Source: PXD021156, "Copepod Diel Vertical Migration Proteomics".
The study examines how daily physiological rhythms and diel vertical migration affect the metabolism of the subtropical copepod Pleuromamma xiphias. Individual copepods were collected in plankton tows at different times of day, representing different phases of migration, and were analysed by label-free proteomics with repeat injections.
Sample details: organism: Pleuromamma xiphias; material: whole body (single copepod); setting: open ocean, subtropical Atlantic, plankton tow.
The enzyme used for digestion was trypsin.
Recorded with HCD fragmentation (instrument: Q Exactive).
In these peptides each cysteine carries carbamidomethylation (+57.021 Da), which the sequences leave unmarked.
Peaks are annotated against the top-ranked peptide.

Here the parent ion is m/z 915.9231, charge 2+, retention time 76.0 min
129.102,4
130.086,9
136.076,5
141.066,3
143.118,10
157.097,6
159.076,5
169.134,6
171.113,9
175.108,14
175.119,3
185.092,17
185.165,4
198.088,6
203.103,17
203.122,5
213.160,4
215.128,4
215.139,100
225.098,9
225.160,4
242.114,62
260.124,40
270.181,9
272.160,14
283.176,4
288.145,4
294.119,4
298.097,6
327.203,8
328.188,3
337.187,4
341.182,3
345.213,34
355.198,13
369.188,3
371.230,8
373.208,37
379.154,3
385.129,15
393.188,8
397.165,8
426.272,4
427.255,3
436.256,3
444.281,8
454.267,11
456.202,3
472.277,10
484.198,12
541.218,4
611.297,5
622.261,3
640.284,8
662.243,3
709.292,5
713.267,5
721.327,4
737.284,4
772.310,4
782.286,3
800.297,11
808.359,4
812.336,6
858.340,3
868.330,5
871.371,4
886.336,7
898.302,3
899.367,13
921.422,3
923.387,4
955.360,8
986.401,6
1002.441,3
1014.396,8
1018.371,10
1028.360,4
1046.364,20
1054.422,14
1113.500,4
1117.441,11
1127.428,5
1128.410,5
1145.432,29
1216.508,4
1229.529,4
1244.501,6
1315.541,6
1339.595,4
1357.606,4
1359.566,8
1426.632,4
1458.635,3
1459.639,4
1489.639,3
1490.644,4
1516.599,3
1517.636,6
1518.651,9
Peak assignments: y2 (215.14); y13 (1359.57); y14 (1458.64); b2 (203.10); b3 (260.12); b4 (373.21); b5 (472.28); b15 (1517.64); b2-H2O (185.09); b3-H2O (242.11); b4-H2O (355.20); b5-H2O (454.27); a2 (175.11); a4 (345.21); a5 (444.28); a15 (1489.64); int GLV (270.18); int TGL (272.16); int TGLV (371.23); y14 isotope (1459.64); a15 isotope (1490.64); b15 isotope (1518.65)
Best hit: TTGLVCDSGDGVSHMVPV
Assignment confidence: highly likely
Formula: C75H123N21O28S2
Calculated monoisotopic mass: 1829.8288 Da
Mass error: +1.6 ppm
Intensity explained: 48%
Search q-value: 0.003
Precursor neutral mass: 1829.832 Da
Order taken from the database: C6-M15, P17-V18